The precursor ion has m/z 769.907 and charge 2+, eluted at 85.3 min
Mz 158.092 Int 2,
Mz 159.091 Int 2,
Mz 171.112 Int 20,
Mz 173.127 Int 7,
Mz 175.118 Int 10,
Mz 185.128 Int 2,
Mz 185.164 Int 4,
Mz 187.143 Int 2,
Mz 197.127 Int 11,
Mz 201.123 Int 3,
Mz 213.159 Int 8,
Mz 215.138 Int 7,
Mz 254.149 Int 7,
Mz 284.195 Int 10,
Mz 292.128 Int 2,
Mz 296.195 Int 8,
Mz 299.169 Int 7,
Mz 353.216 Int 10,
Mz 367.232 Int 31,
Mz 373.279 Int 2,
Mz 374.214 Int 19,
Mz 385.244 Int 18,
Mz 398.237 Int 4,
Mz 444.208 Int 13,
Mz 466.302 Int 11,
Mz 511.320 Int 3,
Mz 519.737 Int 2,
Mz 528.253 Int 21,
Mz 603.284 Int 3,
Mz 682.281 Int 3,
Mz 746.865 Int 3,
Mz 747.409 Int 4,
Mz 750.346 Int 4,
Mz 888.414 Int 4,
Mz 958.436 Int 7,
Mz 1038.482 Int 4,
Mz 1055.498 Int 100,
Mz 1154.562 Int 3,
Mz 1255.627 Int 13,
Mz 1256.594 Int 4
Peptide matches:
1) AVITVPAHFNDAQR: firm
Formula: C68H107N21O20 | Matched intensity: 84% | Backbone bonds with an ion: 10 of 13 | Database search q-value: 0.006 | Observed mass: 1537.799 Da | Order taken from the database: A1-V2, N10-D11, A12-Q13
Peak identities: y1 +R (175.118); y3 +AQ (374.214); y5 +ND (603.284); y6 +F (750.346); y7²⁺ +H (444.208); y8 +A (958.436); y9 +P (1055.498); y9²⁺ (528.253); y10 +V (1154.562); y11 +T (1255.627); b2 +AV (171.112); b3 +I (284.195); b4 +T (385.244); y1-NH3 (158.092); y9-NH3 (1038.482); y9-NH3²⁺ (519.737); b4-H2O (367.232); b5-H2O (466.302); int. TV-CO (173.127); int. VI-CO (185.164); int. IT-CO (187.143); int. VP (197.127); int. TV (201.123); int. VI (213.159); int. IT (215.138)

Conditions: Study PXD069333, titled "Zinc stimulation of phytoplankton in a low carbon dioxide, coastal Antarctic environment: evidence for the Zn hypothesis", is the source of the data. Sample details: organism: marine phytoplankton community (marine metagenome); material: seawater particulate biomass on GFF filter; setting: coastal Antarctic surface ocean, shipboard incubation. The peptides result from digestion with trypsin. The instrument in this experiment was Orbitrap Fusion.